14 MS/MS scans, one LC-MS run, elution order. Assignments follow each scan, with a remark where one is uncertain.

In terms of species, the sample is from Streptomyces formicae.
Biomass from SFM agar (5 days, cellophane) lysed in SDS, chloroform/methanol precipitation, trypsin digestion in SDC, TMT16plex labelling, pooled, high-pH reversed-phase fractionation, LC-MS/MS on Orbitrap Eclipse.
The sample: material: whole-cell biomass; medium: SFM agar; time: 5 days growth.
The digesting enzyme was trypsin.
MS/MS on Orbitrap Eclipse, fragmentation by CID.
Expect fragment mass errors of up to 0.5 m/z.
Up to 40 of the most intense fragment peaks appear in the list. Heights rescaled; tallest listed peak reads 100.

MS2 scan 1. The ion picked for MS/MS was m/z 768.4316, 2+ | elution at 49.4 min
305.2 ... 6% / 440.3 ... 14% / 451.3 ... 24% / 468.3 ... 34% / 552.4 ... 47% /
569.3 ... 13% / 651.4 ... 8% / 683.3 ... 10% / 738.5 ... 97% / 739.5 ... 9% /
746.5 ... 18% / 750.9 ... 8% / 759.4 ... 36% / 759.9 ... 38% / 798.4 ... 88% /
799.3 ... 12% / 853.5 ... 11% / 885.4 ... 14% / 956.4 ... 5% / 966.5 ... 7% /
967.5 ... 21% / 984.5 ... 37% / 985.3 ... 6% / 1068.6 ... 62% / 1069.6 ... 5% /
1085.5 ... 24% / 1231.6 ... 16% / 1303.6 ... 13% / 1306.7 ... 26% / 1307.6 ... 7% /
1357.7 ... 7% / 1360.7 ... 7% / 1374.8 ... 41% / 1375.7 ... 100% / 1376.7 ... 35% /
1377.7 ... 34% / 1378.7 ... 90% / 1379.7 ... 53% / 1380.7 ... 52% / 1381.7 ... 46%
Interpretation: (+304.21)-YTNN(+0.98)SVTK(+304.21)
How sure: firm, 99%
PTMs: a TMTpro tag on the N-terminus, deamidation on N4 and a TMTpro tag on K8 | Molecular formula: C55[13C]14H112N12[15N]4O22 | Calculated mass: 1534.8488 Da | Share of listed intensity explained: 50%
Fragment matches: 738.5 (y4), 798.4 (b4), 1068.6 (y7), 552.4 (y2), 759.9 (parent-H2O++), 984.5 (b6), 468.3 (b1), 451.3 (y1), 1085.5 (b7), 967.5 (y6), 885.4 (b5), 440.3 (a1), 569.3 (b2), 799.3 (b4 isotope), 853.5 (y5), 683.3 (b3), 739.5 (y4 isotope), 651.4 (y3), 966.5 (b6-H2O), 985.3 (b6 isotope), 1069.6 (y7 isotope), 956.4 (a6)

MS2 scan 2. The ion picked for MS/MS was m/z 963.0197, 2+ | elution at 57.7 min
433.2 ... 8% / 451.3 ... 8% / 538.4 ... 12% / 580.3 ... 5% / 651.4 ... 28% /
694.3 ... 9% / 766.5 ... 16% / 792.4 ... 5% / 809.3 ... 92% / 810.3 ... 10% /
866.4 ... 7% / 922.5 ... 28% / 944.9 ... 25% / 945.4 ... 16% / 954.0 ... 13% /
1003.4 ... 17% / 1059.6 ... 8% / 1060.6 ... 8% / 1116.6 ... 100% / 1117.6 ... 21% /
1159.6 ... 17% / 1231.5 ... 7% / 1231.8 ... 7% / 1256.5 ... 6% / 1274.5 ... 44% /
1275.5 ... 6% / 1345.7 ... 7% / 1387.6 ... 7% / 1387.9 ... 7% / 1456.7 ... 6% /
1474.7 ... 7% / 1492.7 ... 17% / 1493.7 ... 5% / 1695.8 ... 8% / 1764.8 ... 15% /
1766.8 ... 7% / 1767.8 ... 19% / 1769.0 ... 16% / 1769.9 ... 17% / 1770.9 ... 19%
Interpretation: (+304.21)-QFNN(+0.98)GHGVDLSK(+304.21)
How sure: firm, 99%
PTMs: a TMTpro tag on the N-terminus, deamidation on N4 and a TMTpro tag on K12 | Molecular formula: C72[13C]14H135N19[15N]4O26 | Calculated mass: 1924.0300 Da | Share of listed intensity explained: 74%
Fragment matches: 1116.6 (y8), 809.3 (b4), 1274.5 (b9), 922.5 (y6), 651.4 (y3), 1117.6 (y8 isotope), 1492.7 (y11), 1003.4 (b6), 1159.6 (b8), 766.5 (y4), 954.0 (parent-H2O++), 538.4 (y2), 810.3 (b4 isotope), 694.3 (b3), 1059.6 (y7), 451.3 (y1), 1231.8 (y9), 1345.7 (y10), 866.4 (b5), 1387.6 (b10), 1256.5 (b9-H2O), 1456.7 (b11-H2O), 1275.5 (b9 isotope), 580.3 (b2), 792.4 (b4-NH3), 1493.7 (y11 isotope)

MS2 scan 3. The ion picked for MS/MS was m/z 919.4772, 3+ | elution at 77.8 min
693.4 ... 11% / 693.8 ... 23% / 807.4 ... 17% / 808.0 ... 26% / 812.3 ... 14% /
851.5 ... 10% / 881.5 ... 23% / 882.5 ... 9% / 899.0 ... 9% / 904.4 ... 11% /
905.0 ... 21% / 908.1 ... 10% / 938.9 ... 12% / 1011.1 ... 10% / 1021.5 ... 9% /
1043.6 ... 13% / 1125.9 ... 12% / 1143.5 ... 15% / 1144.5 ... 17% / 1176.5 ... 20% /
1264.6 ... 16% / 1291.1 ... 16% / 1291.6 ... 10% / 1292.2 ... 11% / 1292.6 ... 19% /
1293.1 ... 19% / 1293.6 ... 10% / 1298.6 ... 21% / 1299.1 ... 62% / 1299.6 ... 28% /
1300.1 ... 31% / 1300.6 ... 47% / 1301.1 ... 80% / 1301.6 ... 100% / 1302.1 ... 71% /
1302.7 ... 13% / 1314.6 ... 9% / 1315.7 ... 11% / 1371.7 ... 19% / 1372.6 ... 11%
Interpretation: no confident match

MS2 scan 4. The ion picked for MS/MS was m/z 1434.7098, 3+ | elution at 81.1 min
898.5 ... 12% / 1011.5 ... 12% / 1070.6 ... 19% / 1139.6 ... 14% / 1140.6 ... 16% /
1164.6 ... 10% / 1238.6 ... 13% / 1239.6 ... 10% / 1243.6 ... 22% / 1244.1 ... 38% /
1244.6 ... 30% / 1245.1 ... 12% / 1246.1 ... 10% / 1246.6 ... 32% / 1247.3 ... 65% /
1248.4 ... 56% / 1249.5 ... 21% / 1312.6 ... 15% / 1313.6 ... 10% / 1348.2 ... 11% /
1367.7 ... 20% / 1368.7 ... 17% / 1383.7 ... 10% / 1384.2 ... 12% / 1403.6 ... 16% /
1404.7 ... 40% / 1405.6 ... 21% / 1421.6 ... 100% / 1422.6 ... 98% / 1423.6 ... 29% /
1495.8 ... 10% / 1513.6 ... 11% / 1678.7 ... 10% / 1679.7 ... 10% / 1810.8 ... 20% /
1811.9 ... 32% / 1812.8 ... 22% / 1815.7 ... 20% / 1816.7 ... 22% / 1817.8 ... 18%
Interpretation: (+304.21)-GGQGFFLQVEGASIDK(+304.21)QDHAADPC(+57.02)GQIGETAAFDR at M+1
How sure: fair, 75%
Next best: (+304.21)-GGQGFFLQVEGASIDK(+304.21)Q(+0.98)DHAADPC(+57.02)GQIGETAAFDR [speculative, 5%]
Fragment matches, assuming the first: 1421.6 (y13), 1422.6 (y13 isotope), 1244.1 (b18++), 1246.6 (y20++), 1816.7 (y17 isotope), 1367.7 (b10), 1810.8 (b15), 1815.7 (y17), 1368.7 (b10 isotope), 1403.6 (y23++ or y13-H2O), 1312.6 (b19++), 1139.6 (b8), 1238.6 (b9), 1011.5 (b7), 898.5 (b6), 1348.2 (b20++), 1239.6 (b9 isotope), 1678.7 (y16), 1383.7 (b21++), 1495.8 (b12), 1164.6 (y11), 1679.7 (y16 isotope)

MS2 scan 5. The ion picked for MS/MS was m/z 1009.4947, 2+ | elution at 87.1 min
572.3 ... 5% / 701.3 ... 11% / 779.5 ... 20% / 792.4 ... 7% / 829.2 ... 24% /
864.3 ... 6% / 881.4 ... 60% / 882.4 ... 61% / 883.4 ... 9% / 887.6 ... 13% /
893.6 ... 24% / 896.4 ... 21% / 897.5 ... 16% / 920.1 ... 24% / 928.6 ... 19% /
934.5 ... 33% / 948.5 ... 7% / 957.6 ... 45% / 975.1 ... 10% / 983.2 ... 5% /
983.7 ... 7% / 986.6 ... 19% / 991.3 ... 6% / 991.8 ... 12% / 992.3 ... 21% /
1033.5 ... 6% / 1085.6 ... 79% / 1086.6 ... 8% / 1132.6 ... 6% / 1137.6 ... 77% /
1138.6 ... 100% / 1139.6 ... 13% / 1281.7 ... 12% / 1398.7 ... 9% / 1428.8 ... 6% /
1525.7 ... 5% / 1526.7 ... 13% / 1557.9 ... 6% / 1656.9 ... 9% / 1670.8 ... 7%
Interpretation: (+304.21)-ALDEYIQPYQGSWGS
How sure: tentative, 60%
Fragment matches: 1137.6 (b7), 881.4 (y8), 992.3 (y9-NH3), 896.4 (b5), 864.3 (y8-NH3), 1525.7 (b10)

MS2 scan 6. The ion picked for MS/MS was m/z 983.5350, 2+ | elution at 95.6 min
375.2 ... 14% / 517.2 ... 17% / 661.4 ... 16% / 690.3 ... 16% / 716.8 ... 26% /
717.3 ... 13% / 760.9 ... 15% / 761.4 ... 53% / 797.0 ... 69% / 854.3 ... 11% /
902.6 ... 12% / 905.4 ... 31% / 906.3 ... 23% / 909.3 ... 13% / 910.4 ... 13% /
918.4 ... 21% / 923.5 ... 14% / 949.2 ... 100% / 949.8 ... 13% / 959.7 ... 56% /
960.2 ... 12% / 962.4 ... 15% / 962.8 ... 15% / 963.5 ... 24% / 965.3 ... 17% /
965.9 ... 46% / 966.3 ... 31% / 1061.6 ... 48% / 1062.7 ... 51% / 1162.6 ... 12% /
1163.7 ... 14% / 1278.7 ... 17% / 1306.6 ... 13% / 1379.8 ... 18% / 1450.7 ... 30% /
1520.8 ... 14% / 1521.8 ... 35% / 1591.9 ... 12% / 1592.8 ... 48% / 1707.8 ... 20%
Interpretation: (+304.21)-SGLVTSLVTDTAAADQL
How sure: good, 90%
PTMs: a TMTpro tag on the N-terminus | Molecular formula: C78[13C]7H145N19[15N]2O31 | Calculated mass: 1965.0591 Da | Share of listed intensity explained: 16%
Fragment matches: 1061.6 (b8), 905.4 (y9), 517.2 (y5), 661.4 (b4), 375.2 (y3), 1520.8 (b13), 1162.6 (b9), 1591.9 (b14)

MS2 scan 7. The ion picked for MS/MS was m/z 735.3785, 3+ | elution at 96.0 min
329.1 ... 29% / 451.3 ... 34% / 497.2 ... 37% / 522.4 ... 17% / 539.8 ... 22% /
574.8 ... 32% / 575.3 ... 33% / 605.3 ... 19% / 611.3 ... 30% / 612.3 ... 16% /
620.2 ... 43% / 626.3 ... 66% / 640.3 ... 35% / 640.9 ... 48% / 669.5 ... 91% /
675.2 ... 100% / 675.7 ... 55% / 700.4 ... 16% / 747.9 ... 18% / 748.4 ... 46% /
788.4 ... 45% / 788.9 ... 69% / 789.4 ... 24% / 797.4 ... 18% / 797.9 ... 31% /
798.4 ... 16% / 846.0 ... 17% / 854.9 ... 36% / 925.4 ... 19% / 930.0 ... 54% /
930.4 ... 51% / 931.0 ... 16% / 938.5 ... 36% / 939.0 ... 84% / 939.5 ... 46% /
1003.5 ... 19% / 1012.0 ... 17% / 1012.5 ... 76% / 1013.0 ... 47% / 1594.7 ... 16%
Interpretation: (+304.21)-AIEQDFSAINTVNPAFY
How sure: good, 90%
PTMs: a TMTpro tag on the N-terminus | Molecular formula: C95[13C]7H151N21[15N]2O31 | Calculated mass: 2203.1122 Da | Share of listed intensity explained: 33%
Fragment matches: 939.0 (b15++), 1012.5 (b16++), 788.4 (b12-H2O++), 497.2 (y4), 854.9 (b13++), 640.3 (b9++), 574.8 (b8-H2O++), 797.9 (b12++), 611.3 (y5), 329.1 (y2), 925.4 (y8), 1003.5 (b16-H2O++ or b16-NH3++), 747.9 (b11++), 612.3 (y5 isotope)

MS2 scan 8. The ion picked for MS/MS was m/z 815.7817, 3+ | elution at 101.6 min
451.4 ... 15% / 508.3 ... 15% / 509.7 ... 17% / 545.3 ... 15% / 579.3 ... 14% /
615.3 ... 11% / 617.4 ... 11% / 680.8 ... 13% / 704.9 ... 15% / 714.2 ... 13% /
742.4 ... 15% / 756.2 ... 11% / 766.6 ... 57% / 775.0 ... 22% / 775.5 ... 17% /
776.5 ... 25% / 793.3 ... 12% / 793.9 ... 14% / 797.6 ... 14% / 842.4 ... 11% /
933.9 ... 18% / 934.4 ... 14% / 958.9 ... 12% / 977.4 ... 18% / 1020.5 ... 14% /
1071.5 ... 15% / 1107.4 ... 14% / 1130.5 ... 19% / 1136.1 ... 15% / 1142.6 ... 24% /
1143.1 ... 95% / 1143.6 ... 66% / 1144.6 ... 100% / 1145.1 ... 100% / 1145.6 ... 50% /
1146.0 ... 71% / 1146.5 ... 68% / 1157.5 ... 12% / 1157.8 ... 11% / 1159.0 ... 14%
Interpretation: (+304.21)-TSPADLEALLASEIEAGK(+304.21) with a sodium ion in place of a proton (+21.982 Da); the site is not settled
How sure: tentative, 40%
Fragment matches: 776.5 (b5), 1130.5 (y8), 977.4 (y16++), 933.9 (b15++), 1071.5 (b8-H2O), 508.3 (y2), 451.4 (y1), 579.3 (y3), 1020.5 (y17++)

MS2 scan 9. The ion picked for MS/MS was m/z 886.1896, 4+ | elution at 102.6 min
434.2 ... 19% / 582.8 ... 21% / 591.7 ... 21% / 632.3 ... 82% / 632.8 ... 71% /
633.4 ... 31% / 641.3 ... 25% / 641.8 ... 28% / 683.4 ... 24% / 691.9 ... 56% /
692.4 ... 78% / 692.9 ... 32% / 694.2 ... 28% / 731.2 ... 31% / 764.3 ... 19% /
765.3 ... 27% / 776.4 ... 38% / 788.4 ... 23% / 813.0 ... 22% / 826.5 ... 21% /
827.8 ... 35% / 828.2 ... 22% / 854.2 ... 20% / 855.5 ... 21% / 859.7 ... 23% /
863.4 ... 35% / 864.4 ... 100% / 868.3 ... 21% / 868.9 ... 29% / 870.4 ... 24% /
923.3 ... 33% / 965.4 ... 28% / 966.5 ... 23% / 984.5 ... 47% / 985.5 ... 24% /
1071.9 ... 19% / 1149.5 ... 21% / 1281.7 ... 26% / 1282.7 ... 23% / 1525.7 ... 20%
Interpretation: (+304.21)-EPPLENPTVTPIPGDLC(+57.02)YFSFSGTELGTQA
How sure: tentative, 60%
Fragment matches: 691.9 (b10++), 984.5 (b6), 776.4 (y8), 863.4 (y9), 1281.7 (b9), 870.4 (b5), 985.5 (b6 isotope), 1282.7 (b9 isotope), 1149.5 (b18++), 434.2 (b1)

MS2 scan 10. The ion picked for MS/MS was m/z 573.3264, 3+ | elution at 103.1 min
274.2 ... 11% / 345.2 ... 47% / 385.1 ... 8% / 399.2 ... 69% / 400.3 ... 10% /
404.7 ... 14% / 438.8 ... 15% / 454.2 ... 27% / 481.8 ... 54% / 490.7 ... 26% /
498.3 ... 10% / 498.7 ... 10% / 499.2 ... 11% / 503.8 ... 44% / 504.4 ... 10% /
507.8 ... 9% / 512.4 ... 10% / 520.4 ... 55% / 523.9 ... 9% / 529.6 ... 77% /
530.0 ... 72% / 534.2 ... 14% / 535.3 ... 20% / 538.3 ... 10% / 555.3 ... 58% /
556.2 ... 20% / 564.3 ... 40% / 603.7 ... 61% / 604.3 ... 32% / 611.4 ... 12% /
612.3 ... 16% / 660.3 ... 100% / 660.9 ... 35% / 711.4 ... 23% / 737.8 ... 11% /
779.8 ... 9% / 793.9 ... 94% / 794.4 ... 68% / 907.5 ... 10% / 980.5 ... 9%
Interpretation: (+304.21)-GADYPVVEALPGIL
How sure: good, 90%
PTMs: a TMTpro tag on the N-terminus | Molecular formula: C74[13C]7H129N15[15N]2O23 | Calculated mass: 1716.9623 Da | Share of listed intensity explained: 39%
Fragment matches: 660.3 (b10++), 793.9 (b13++), 399.2 (y4), 603.7 (b9++), 520.4 (a3), 503.8 (b7++), 711.4 (b4), 737.8 (b12++), 512.4 (y5), 907.5 (b6), 400.3 (y4 isotope)

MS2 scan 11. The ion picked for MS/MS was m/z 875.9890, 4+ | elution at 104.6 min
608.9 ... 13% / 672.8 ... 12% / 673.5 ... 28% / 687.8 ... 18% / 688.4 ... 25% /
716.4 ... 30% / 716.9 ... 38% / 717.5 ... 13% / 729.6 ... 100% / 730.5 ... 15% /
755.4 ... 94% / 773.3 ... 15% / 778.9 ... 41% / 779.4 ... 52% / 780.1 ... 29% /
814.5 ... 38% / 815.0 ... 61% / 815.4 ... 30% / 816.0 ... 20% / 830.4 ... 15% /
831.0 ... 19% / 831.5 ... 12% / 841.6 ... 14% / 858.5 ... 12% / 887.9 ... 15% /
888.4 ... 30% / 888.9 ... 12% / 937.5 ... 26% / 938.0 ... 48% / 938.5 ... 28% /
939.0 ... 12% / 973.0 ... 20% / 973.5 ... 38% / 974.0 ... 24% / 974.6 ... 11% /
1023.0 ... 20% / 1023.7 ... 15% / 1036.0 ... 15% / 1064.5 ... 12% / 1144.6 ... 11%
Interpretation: (+304.21)-ALLEQGADIEIVAVN(+0.98)DLGDTATTAHLLK(+304.21)
How sure: tentative, 40%
Fragment matches: 938.0 (y15++), 973.5 (y16++), 814.5 (y4), 888.4 (y14++), 716.4 (y11++), 1023.0 (y17++), 841.6 (b5-H2O)

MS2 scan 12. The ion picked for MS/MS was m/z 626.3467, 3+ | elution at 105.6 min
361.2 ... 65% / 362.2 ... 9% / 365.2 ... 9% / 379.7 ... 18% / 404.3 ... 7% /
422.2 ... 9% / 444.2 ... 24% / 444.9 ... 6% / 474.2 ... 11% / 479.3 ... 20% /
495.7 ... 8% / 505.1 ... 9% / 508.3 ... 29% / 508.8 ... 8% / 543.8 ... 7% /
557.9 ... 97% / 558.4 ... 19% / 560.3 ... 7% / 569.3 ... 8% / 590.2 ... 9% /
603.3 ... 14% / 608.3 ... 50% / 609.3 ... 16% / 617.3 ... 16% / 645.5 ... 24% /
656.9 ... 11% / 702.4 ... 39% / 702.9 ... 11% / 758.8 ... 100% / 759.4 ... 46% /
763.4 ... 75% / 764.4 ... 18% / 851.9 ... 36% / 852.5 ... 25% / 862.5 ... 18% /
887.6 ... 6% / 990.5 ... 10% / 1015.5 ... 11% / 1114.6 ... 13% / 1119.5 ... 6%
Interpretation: (+304.21)-VLGAIEQVC(+57.02)ELWR
How sure: firm, 99%
PTMs: a TMTpro tag on the N-terminus and carbamidomethylation on C9 | Molecular formula: C78[13C]7H138N20[15N]2O23S | Calculated mass: 1876.0201 Da | Share of listed intensity explained: 71%
Fragment matches: 758.8 (b11++), 557.9 (b8++), 763.4 (y5), 361.2 (y2), 702.4 (b10++), 851.9 (b12++), 508.3 (b7++), 444.2 (b6++), 645.5 (b4), 862.5 (y6), 379.7 (b5++), 764.4 (y5 isotope), 617.3 (y9++), 603.3 (y4), 1114.6 (b8), 1015.5 (b7), 474.2 (y3), 990.5 (y7), 362.2 (y2 isotope), 495.7 (y7++), 404.3 (b1), 560.3 (y8++), 1119.5 (y8), 887.6 (b6)

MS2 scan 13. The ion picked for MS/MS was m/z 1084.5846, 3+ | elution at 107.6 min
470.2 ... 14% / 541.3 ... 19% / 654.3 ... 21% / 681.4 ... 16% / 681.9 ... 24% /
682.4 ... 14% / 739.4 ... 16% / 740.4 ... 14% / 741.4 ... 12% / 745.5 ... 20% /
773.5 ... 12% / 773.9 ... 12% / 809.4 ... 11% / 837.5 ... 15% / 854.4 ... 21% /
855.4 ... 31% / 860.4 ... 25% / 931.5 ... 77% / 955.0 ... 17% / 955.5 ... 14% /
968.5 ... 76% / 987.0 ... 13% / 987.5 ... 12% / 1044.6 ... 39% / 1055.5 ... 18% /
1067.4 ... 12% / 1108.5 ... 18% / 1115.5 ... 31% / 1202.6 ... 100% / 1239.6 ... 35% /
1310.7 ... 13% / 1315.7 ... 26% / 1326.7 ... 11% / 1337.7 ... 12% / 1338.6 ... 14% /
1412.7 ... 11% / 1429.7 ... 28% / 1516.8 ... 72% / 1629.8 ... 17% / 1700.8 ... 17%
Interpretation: (+304.21)-SVPC(+57.02)LTTVQALAAAVQGIEALN(+0.98)HGDVGVR
How sure: tentative, 50%
Fragment matches: 854.4 (y8), 739.4 (y7), 681.4 (b10++), 837.5 (y8-NH3), 987.0 (b17++), 773.9 (y15-H2O++ or b12++), 1337.7 (y13), 809.4 (y16-H2O++ or b13++)

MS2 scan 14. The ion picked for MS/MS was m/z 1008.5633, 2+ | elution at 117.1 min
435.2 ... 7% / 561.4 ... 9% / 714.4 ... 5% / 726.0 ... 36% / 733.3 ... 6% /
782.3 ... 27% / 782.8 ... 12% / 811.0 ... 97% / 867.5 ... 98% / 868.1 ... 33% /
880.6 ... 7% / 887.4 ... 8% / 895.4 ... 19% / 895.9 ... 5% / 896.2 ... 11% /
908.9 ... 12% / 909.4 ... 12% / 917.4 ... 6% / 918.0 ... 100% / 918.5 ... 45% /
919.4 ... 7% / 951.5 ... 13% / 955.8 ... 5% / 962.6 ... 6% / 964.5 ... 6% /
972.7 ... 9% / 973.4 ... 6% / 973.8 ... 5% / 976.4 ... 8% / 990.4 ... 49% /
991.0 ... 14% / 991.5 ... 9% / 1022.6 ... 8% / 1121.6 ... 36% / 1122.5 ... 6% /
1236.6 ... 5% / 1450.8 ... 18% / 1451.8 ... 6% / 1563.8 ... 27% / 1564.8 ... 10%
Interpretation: (+304.21)-TITLFAAVDDVLGLTY
How sure: good, 90%
PTMs: a TMTpro tag on the N-terminus | Molecular formula: C88[13C]7H151N17[15N]2O28 | Calculated mass: 2015.1151 Da | Share of listed intensity explained: 22%
Fragment matches: 1121.6 (b8), 1563.8 (b12), 895.4 (y8), 1450.8 (b11), 951.5 (b6), 1564.8 (b12 isotope), 976.4 (y9-H2O), 1022.6 (b7), 435.2 (y4-H2O), 880.6 (b5), 733.3 (b4), 1451.8 (b11 isotope), 1122.5 (b8 isotope), 1236.6 (b9)